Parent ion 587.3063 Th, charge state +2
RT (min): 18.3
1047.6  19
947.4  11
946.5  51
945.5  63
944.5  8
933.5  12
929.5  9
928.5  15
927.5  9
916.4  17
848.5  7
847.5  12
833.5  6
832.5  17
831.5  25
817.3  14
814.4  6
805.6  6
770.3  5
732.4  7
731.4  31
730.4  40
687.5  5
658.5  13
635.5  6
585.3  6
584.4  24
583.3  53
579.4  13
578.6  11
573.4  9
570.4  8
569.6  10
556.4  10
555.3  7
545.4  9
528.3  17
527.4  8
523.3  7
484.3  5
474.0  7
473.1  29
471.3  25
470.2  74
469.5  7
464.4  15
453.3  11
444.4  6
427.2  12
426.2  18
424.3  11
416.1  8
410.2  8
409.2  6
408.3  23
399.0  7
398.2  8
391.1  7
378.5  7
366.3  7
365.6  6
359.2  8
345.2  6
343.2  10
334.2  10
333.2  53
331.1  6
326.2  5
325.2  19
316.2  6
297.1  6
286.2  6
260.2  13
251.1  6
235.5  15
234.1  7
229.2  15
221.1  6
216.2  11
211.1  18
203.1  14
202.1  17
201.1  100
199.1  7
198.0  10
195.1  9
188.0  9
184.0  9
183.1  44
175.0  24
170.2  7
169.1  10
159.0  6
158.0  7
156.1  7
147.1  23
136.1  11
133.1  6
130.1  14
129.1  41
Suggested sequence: EVNTFIHGTR
Estimated confidence: 99%
Mods: none
Molecular formula: C51H80N16O16
Calculated mass: 1172.5938 Da
Observed mass: 1172.598 Da
Residues whose order the peaks leave open: E1-V2, G8-T9
Assigned peaks: 158.0 y1-NH3 | 175.0 y1 | 201.1 a2 | 211.1 b2-H2O | 229.2 b2 | 316.2 y3-NH3 | 325.2 b3-H2O | 333.2 y3 | 343.2 b3 | 426.2 b4-H2O | 453.3 y4-NH3 | 470.2 y4 | 471.3 y4 isotope | 583.3 y5 | 584.4 y5 isotope | 730.4 y6 | 814.4 y7-NH3 | 831.5 y7 | 832.5 y7 isotope | 927.5 y8-H2O | 928.5 y8-NH3 | 929.5 y8-NH3 isotope | 945.5 y8

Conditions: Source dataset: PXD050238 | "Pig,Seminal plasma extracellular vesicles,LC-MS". Sample from Sus scrofa domesticus. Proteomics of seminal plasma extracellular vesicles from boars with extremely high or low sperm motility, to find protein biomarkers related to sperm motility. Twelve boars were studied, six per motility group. Extracellular vesicles isolated from seminal plasma by differential ultracentrifugation and 0.22 µm filtration; lysed in 8 M urea, reduced, alkylated, trypsin-digested by FASP; C18 nano-LC with 12-step separation on Orbitrap Fusion, data-dependent MS/MS. The sample: strain: Yorkshire; material: seminal plasma extracellular vesicles; extract: ultracentrifugation-isolated vesicles, urea lysis, FASP trypsin digest. Proteolysis: trypsin. Instrument used: Orbitrap Fusion. Fragmentation used: HCD. Fragments were measured at unit resolution, so match them within 0.5 m/z.